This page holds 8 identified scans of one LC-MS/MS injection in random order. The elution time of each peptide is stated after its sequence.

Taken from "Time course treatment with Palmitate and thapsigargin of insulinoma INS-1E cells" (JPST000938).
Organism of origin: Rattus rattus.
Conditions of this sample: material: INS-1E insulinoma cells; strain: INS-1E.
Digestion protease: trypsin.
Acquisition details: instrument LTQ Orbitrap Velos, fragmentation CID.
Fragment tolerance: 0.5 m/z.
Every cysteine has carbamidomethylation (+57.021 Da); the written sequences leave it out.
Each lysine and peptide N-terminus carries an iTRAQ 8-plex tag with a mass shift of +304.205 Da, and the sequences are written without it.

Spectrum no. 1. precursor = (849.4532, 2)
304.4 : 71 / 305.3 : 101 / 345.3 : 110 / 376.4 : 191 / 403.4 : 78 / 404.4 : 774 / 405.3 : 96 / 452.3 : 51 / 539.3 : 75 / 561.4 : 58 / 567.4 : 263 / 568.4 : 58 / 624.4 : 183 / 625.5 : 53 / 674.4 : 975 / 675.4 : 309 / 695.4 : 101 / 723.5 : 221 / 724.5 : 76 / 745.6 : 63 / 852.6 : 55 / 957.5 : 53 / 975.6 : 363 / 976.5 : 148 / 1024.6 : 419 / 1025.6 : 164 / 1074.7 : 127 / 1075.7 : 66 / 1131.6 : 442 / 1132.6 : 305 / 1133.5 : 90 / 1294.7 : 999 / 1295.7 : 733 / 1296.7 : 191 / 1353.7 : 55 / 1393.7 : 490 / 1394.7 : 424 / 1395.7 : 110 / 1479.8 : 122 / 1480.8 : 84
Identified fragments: 345.3 -> y3 +VAR | 561.4 -> y5 +SE | 674.4 -> y6 +L | 975.6 -> y9 +EGD | 1074.7 -> y10 +V | 1131.6 -> y11 +G | 1294.7 -> y12 +Y | 404.4 -> b1 +V | 567.4 -> b2 +Y | 624.4 -> b3 +G | 723.5 -> b4 +V | 852.6 -> b5 +E | 1024.6 -> b7 +GD | 1353.7 -> b10 +LSE | 957.5 -> y9-H2O | 376.4 -> a1 | 539.3 -> a2 | 695.4 -> a4 | 405.3 -> b1 isotope | 568.4 -> b2 isotope | 625.5 -> b3 isotope | 675.4 -> y6 isotope | 724.5 -> b4 isotope | 976.5 -> y9 isotope | 1025.6 -> b7 isotope | 1075.7 -> y10 isotope | 1132.6 -> y11 isotope | 1295.7 -> y12 isotope
Peptide candidates:
1) VYGVEGDLSEVAR | 99%
Eluted at 50.3 min

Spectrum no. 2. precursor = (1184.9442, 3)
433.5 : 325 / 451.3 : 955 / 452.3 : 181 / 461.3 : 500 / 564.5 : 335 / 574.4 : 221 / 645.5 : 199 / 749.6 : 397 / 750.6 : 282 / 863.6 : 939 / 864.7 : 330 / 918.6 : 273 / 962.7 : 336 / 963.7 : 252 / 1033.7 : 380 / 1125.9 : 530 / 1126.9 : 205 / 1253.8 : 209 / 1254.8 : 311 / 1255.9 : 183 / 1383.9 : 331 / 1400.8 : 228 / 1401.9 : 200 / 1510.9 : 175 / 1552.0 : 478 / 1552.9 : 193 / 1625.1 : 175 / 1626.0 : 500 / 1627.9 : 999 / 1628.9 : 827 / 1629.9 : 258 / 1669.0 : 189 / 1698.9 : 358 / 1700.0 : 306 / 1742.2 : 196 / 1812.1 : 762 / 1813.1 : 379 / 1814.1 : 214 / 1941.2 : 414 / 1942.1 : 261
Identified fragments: 451.3 -> y1 +K | 564.5 -> y2 +L | 749.6 -> y4 +GQ | 863.6 -> y5 +N | 962.7 -> y6 +V | 1125.9 -> y7 +Y | 1254.8 -> y8 +E | 1383.9 -> y9 +E | 1742.2 -> y12 +EQT | 461.3 -> b2 +GV | 574.4 -> b3 +L | 645.5 -> b4 +A | 918.6 -> b6 +CL | 1033.7 -> b7 +D | 1253.8 -> b9 +GY | 1400.8 -> b10 +M[+15.9949] | 1627.9 -> b12 +NI | 1698.9 -> b13 +A | 1812.1 -> b14 +L | 1941.2 -> b15 +E | 1552.0 -> b25²⁺ | 433.5 -> a2 or y1-H2O | 452.3 -> y1 isotope | 864.7 -> y5 isotope | 1126.9 -> y7 isotope | 1255.9 -> y8 isotope | 1401.9 -> b10 isotope | 1628.9 -> b12 isotope | 1700.0 -> b13 isotope | 1813.1 -> b14 isotope | 1942.1 -> b15 isotope
Peptide candidates:
1) GVLACLDGYM[+15.9949]NIALEQTEEYVNGQLK | 99%
Eluted at 64.9 min

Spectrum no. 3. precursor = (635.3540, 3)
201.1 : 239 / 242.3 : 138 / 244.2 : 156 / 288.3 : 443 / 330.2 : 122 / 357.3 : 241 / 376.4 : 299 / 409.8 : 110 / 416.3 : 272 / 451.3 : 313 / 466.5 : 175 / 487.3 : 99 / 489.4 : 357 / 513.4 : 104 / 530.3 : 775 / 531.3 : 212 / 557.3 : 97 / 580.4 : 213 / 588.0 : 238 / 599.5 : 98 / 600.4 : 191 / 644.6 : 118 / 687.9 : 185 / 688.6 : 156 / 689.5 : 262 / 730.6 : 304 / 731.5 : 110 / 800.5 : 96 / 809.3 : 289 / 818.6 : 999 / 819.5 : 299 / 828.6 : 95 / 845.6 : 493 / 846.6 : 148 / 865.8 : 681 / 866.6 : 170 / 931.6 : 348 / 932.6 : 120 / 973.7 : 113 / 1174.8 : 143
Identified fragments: 288.3 -> y2 +LR | 416.3 -> y3 +Q | 530.3 -> y4 +N | 730.6 -> y6 +LS | 845.6 -> y7 +D | 973.7 -> y8 +Q | 487.3 -> y8²⁺ | 376.4 -> b1 +A | 489.4 -> b2 +L | 689.5 -> b4 +EA | 818.6 -> b5 +E | 409.8 -> b5²⁺ | 931.6 -> b6 +L | 466.5 -> b6²⁺ | 1174.8 -> b8 +QD | 588.0 -> b8²⁺ | 644.6 -> b9²⁺ +L | 687.9 -> b10²⁺ +S | 809.3 -> b12²⁺ +NQ | 865.8 -> b13²⁺ +L | 513.4 -> y4-NH3 | 599.5 -> y10-H2O²⁺ or y5-H2O | 600.4 -> y5-NH3 or b3-H2O | 531.3 -> y4 isotope | 731.5 -> y6 isotope | 819.5 -> b5 isotope | 846.6 -> y7 isotope | 932.6 -> b6 isotope
Peptide candidates:
1) ALEAELQDLSNQLR | 90%
Eluted at 61.7 min

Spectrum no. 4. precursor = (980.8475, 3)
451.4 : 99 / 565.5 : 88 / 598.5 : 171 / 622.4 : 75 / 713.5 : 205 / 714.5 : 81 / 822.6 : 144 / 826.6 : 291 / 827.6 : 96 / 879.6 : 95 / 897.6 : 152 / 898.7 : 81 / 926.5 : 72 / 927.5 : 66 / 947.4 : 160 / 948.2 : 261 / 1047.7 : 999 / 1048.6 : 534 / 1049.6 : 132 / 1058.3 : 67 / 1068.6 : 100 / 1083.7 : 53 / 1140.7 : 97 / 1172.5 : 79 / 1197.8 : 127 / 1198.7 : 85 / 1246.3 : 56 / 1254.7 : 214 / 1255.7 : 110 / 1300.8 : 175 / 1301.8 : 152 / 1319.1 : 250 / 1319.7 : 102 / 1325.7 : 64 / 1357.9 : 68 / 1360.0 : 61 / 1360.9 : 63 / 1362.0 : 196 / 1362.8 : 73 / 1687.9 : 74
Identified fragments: 451.4 -> y1 +K | 598.5 -> y2 +F | 713.5 -> y3 +D | 826.6 -> y4 +L | 897.6 -> y5 +A | 1083.7 -> y7 +DA | 1140.7 -> y8 +G | 1197.8 -> y9 +G | 1254.7 -> y10 +G | 1325.7 -> y11 +A | 947.4 -> y19²⁺ | 565.5 -> b2 +LF | 622.4 -> b3 +G | 822.6 -> b5 +EA | 879.6 -> b6 +G | 1047.7 -> b8 +PA | 1300.8 -> b11 +PGV | 1357.9 -> b12 +G | 1058.3 -> b23²⁺ | 1172.5 -> b25²⁺ +LD | 714.5 -> y3 isotope | 827.6 -> y4 isotope | 898.7 -> y5 isotope | 1048.6 -> b8 isotope | 1198.7 -> y9 isotope | 1255.7 -> y10 isotope | 1301.8 -> b11 isotope
Peptide candidates:
1) LFGEAGPAPGVGGGGSAGGGDAALDFK | 99%
Eluted at 54.0 min

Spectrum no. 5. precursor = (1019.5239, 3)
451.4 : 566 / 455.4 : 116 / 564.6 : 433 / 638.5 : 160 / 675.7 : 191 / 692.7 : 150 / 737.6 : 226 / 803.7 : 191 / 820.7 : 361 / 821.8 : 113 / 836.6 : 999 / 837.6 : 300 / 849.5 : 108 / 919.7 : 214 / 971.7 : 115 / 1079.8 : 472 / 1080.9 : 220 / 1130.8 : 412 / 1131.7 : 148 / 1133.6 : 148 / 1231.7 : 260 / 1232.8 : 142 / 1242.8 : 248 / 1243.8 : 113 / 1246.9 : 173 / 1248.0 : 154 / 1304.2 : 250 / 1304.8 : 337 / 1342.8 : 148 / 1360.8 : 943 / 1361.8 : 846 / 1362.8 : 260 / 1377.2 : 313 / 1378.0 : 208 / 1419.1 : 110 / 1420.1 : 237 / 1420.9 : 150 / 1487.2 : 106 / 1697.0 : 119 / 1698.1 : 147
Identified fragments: 451.4 -> y1 +K | 564.6 -> y2 +L | 692.7 -> y3 +Q | 820.7 -> y4 +Q | 919.7 -> y5 +V | 1079.8 -> y6 +C | 1242.8 -> y7 +Y | 1697.0 -> y11 | 638.5 -> b3 +GFE | 737.6 -> b4 +V | 836.6 -> b5 +V | 1130.8 -> b7 +YM | 1231.7 -> b8 +T | 1360.8 -> b9 +E | 803.7 -> y4-NH3 | 1342.8 -> b9-H2O | 971.7 -> a6 | 821.8 -> y4 isotope | 837.6 -> b5 isotope | 1080.9 -> y6 isotope | 1131.7 -> b7 isotope | 1232.8 -> b8 isotope | 1243.8 -> y7 isotope | 1361.8 -> b9 isotope | 1698.1 -> y11 isotope
Peptide candidates:
1) GFEVVYMTEPIDEYCVQQLK | 99%
Eluted at 59.1 min

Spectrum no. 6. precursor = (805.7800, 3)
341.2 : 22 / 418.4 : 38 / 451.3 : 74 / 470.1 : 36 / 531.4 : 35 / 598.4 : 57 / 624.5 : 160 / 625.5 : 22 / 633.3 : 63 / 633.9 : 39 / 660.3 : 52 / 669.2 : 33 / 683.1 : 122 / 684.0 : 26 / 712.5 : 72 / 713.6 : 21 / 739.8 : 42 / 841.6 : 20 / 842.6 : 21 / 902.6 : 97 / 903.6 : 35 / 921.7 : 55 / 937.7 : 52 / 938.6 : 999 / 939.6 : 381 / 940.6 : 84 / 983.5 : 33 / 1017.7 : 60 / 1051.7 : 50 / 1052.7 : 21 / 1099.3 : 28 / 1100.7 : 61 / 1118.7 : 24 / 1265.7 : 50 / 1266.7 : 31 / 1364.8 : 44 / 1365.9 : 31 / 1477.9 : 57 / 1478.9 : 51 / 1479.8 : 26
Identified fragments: 451.3 -> y1 +K | 598.4 -> y2 +F | 712.5 -> y3 +N | 841.6 -> y4 +E | 938.6 -> y5 +P | 470.1 -> y5²⁺ | 1051.7 -> y6 +L | 418.4 -> b1 +I | 531.4 -> b2 +L | 660.3 -> b3 +E | 902.6 -> b5 +EI | 1017.7 -> b6 +D | 1118.7 -> b7 +T | 1265.7 -> b8 +M[+15.9949] | 1364.8 -> b9 +V | 683.1 -> b9²⁺ | 1477.9 -> b10 +L | 1100.7 -> b7-H2O | 624.5 -> b8-H2O²⁺ | 713.6 -> y3 isotope | 903.6 -> b5 isotope | 939.6 -> y5 isotope | 1052.7 -> y6 isotope | 1266.7 -> b8 isotope | 1365.9 -> b9 isotope | 1478.9 -> b10 isotope
Peptide candidates:
1) ILEEIDTM[+15.9949]VLPENFK | 99%
Eluted at 62.1 min

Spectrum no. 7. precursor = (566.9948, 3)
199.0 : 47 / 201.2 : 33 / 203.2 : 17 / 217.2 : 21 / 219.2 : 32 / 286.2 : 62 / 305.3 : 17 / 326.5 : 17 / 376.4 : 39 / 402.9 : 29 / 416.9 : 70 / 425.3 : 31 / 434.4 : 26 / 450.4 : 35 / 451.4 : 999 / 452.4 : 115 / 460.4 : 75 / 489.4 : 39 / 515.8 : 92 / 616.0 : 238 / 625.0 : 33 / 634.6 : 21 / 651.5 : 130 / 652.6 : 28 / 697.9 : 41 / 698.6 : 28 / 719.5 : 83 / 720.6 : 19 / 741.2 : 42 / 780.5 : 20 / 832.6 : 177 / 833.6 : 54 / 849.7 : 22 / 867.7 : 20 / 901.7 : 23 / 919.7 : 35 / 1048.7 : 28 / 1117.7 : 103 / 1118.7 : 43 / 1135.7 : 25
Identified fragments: 451.4 -> y1 +K | 651.5 -> y3 +SI | 780.5 -> y4 +E | 867.7 -> y5 +S | 376.4 -> b1 +A | 489.4 -> b2 +L | 719.5 -> b4 +DD | 832.6 -> b5 +I | 416.9 -> b5²⁺ | 919.7 -> b6 +S | 460.4 -> b6²⁺ | 1048.7 -> b7 +E | 1135.7 -> b8 +S | 625.0 -> b9²⁺ +I | 425.3 -> y5-H2O²⁺ | 901.7 -> b6-H2O | 515.8 -> b7-H2O²⁺ | 1117.7 -> b8-H2O | 616.0 -> b9-H2O²⁺ | 452.4 -> y1 isotope | 652.6 -> y3 isotope | 720.6 -> b4 isotope | 833.6 -> b5 isotope | 1118.7 -> b8-H2O isotope
Peptide candidates:
1) ALDDISESIK | 99%
Eluted at 48.3 min

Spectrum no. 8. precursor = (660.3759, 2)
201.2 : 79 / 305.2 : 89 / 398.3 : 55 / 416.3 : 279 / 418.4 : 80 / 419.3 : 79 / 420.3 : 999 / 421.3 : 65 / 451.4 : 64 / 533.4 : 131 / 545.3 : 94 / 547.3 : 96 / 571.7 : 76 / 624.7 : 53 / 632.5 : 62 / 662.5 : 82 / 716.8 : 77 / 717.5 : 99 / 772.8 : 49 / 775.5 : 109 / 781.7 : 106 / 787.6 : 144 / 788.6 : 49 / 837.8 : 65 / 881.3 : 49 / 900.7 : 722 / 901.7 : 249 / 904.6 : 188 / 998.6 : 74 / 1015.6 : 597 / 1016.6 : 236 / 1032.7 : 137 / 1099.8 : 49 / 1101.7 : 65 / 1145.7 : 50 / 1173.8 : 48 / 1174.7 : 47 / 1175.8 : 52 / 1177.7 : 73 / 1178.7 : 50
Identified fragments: 416.3 -> y3 +QLR | 545.3 -> y4 +E | 787.6 -> y6 +EL | 900.7 -> y7 +L | 420.3 -> b1 +D | 533.4 -> b2 +L | 662.5 -> b3 +E | 775.5 -> b4 +L | 904.6 -> b5 +E | 1032.7 -> b6 +Q | 1145.7 -> b7 +L | 398.3 -> y3-H2O | 1015.6 -> b6-NH3 | 421.3 -> b1 isotope | 788.6 -> y6 isotope | 901.7 -> y7 isotope | 1016.6 -> b6-NH3 isotope
Peptide candidates:
1) DLELEQLR | 99%
Eluted at 44.8 min